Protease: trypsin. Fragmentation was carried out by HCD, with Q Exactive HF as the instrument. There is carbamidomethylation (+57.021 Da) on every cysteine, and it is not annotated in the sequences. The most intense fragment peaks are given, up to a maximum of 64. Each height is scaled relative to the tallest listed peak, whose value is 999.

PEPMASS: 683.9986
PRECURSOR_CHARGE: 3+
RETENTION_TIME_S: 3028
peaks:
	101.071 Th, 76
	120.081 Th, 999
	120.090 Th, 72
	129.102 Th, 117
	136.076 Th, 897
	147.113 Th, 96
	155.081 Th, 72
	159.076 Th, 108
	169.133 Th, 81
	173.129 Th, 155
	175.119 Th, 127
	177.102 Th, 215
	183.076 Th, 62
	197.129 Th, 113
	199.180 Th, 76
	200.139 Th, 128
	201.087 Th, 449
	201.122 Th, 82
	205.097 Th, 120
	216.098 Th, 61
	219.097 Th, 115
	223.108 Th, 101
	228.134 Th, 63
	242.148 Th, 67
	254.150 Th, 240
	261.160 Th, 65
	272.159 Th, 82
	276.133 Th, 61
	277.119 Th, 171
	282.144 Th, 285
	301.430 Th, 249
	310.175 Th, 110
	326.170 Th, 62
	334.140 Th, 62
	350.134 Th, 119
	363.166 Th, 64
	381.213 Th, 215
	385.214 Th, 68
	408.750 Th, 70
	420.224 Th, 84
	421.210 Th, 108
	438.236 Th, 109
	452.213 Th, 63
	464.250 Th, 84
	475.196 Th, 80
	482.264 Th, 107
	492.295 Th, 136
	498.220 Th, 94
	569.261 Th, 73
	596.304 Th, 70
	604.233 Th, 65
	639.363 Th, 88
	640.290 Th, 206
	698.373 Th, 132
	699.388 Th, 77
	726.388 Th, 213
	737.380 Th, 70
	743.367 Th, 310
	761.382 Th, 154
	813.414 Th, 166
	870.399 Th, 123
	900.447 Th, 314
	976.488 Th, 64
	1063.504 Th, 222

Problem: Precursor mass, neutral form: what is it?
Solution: It comes to 2048.974 Da, via (m/z − 1.00728) × 3.

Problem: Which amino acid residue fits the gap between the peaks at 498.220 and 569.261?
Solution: A difference of 71.041 is observed; it matches alanine (A), residue mass 71.037.

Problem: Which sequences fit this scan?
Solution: N[+0.9840]GPVEAAFTVYSDFLQYK
Match probability: 95%

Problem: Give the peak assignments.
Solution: F immonium (120.081), Y immonium (136.076), y7 (900.447), int. GPV (254.150), y8 (1063.504), b7 (640.290), y6 (813.414), b9-H2O (870.399), int. SDF (350.134), y1-H2O (129.102), y2 (310.175), y3 (438.236), y3-NH3 (421.210), y1 (147.113), b5 (498.220), y3-H2O (420.224), Q immonium (101.071), b6 (569.261), int. PVE (326.170)